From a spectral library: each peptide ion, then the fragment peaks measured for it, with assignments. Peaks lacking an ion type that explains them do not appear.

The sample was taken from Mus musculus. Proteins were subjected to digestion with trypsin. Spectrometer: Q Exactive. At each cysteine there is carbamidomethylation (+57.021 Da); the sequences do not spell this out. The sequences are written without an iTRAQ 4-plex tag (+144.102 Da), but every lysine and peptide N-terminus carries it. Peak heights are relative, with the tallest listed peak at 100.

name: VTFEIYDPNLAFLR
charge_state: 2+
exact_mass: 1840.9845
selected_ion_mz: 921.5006
mz: [120.081, 136.076, 145.108, 158.092, 175.119, 212.103, 216.183, 221.128, 228.134, 244.177, 249.123, 271.178, 288.202, 325.186, 327.129, 327.215, 345.226, 378.166, 396.222, 418.245, 435.270, 464.298, 474.284, 492.294, 506.307, 543.291, 593.341, 621.337, 716.412, 734.421, 813.462, 830.488, 1012.508, 1108.582, 1221.654]
intensity: [11, 9, 23, 3, 22, 12, 6, 4, 3, 11, 3, 2, 5, 14, 3, 5, 11, 2, 6, 5, 4, 8, 4, 6, 3, 3, 7, 23, 4, 4, 4, 100, 3, 4, 4]
ion: ["imm. F", "imm. Y", "cleaved tag", "y1-17", "y1", "internal PN", "a1", "internal TF-28", "internal NL", "b1", "internal TF", "y2-17", "y2", "internal PNL", "internal DPN", "b2-18", "b2", "internal TFE", "internal PNLA", "y3-17", "y3", "a3", "b3-18", "b3", "y4", "internal PNLAF", "a4", "b4", "b5-18", "b5", "y7-17", "y7", "b7", "y9", "y10"]
ID confidence: 0.99

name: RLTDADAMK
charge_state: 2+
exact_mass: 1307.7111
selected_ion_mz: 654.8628
mz: [145.108, 291.215, 301.211, 397.268, 408.720, 422.255, 493.293, 498.316, 515.342, 608.320, 613.343, 630.370, 645.857, 646.351, 679.357, 684.380, 701.408, 794.386, 799.407, 816.434, 870.445, 887.471, 895.432, 990.516, 1008.516, 1018.511]
intensity: [18, 96, 6, 8, 9, 37, 93, 7, 6, 10, 32, 82, 11, 35, 43, 6, 7, 9, 25, 100, 10, 13, 13, 19, 18, 12]
ion: ["cleaved tag", "y1", "b1", "b2-17", "b6^2", "y2", "y3", "b3-17", "b3", "y4", "b4-17", "b4", "precursor-18^2", "precursor-17^2", "y5", "b5-17", "b5", "y6", "b6-17", "b6", "b7-17", "b7", "y7", "a8", "y8", "b8"]
ID confidence: 0.99

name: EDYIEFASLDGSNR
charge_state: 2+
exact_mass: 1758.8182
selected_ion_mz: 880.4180
mz: [120.080, 136.076, 145.108, 158.092, 175.119, 246.156, 272.135, 274.152, 389.179, 415.204, 416.187, 433.215, 524.247, 552.243, 665.328, 748.358, 794.369, 819.396, 941.437, 966.461, 1077.497, 1095.505, 1208.585, 1371.663, 1486.688]
intensity: [11, 25, 29, 7, 35, 15, 11, 15, 100, 6, 13, 90, 30, 68, 15, 8, 23, 16, 6, 21, 6, 22, 14, 9, 9]
ion: ["imm. F", "imm. Y", "cleaved tag", "y1-17", "y1", "a1", "y2-17", "b1", "b2", "y4-18", "y4-17", "y4", "a3", "b3", "b4", "y7", "b5", "y8", "b6", "y9", "y10-18", "y10", "y11", "y12", "y13"]
ID confidence: 0.99

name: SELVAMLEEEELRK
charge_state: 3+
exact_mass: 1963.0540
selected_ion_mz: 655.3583
mz: [102.055, 104.053, 145.109, 204.146, 215.139, 232.141, 243.134, 280.703, 291.214, 333.189, 345.224, 361.184, 409.745, 446.273, 474.268, 560.400, 573.337, 595.331, 644.374, 660.851, 689.444, 696.370, 745.904, 775.414, 802.446, 818.487, 947.530, 1058.560, 1059.550, 1076.571, 1189.654, 1320.696, 1391.732, 1490.801]
intensity: [10, 11, 28, 12, 11, 22, 14, 20, 96, 13, 10, 54, 18, 21, 100, 16, 49, 26, 74, 31, 12, 65, 29, 24, 13, 21, 33, 11, 10, 48, 42, 28, 41, 13]
ion: ["imm. E", "imm. M", "cleaved tag", "a1", "internal EL-28", "b1", "internal EL", "y3^2", "y1", "a2", "y4^2", "b2", "y5^2", "a3", "b3", "y3", "b4", "y8^2", "b5", "y9^2", "y4", "y10^2", "y11^2", "b6", "y12^2", "y5", "y6", "y7-18", "y7-17", "y7", "y8", "y9", "y10", "y11"]
ID confidence: 0.99